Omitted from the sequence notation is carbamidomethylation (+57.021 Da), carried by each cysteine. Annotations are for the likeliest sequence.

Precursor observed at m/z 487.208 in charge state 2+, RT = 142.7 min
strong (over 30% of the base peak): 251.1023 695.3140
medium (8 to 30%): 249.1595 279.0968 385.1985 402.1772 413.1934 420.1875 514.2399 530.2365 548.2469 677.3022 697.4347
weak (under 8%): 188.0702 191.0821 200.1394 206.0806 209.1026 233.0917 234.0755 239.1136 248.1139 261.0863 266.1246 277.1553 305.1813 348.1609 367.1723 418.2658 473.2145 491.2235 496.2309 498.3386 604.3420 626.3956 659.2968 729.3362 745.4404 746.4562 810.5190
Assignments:
* 420.1875 = y3 +HTY
* 491.2235 = y4 +A
* 548.2469 = y5 +G
* 695.3140 = y6 +F
* 348.1609 = y6++
* 279.0968 = b2 +DY
* 402.1772 = y3-H2O
* 473.2145 = y4-H2O
* 530.2365 = y5-H2O
* 677.3022 = y6-H2O
* 261.0863 = b2-H2O
* 251.1023 = a2
* 209.1026 = int(AH)
* 239.1136 = int(HT)
* 266.1246 = int(GAH)
* 367.1723 = int(GAHT)
* 413.1934 = int(FGAH)
Putative IDs:
1. DYFGAHTY (confidence 0.98)
Mods: none | Precursor neutral mass: 972.401 Da

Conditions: The sample material stems from Homo sapiens. Fragmentation by HCD.